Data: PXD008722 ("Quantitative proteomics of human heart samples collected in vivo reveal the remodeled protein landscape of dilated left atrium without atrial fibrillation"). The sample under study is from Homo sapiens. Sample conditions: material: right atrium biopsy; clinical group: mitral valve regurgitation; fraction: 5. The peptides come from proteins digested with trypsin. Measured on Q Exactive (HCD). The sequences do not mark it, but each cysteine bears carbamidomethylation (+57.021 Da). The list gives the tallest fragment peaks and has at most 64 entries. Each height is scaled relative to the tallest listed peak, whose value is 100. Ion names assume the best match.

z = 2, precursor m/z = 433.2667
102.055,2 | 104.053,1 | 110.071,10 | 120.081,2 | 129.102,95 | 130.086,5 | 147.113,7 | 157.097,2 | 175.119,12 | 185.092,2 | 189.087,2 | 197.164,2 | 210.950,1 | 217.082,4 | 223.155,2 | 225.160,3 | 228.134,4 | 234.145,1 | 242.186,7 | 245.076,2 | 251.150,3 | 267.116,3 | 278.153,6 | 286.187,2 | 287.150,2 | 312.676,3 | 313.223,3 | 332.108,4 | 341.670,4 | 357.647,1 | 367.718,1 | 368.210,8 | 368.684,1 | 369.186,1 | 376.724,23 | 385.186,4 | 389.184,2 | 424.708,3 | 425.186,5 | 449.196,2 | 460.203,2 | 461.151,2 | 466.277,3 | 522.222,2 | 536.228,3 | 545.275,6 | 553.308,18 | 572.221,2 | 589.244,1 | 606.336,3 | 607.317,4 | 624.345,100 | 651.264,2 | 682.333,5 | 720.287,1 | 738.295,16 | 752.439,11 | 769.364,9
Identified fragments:
* 175.119 = y1 +R
* 466.277 = y3 +YK
* 553.308 = y4 +S
* 624.345 = y5 +A
* 312.676 = y5++
* 752.439 = y6 +K
* 376.724 = y6++
* 242.186 = b2 +LK
* 313.223 = b3 +A
* 286.187 = y2-NH3
* 606.336 = y5-H2O
* 607.317 = y5-NH3
* 367.718 = y6-H2O++
* 368.210 = y6-NH3++
* 225.160 = b2-NH3
Possible peptides:
- LKASYKR | almost certain, 99%
Modifications: none
Elemental formula: C39H68N12O10
Precursor mass error: +0.8 ppm
Matched intensity: 46%
Cleavages seen: 5 of 6
Protein: Non-selective voltage-gated ion channel VDAC3 (VDAC3, Q9Y277)
Protein's organism: Homo sapiens
Neutral mass: 864.519 Da
Residues whose order the peaks leave open: Y5-K6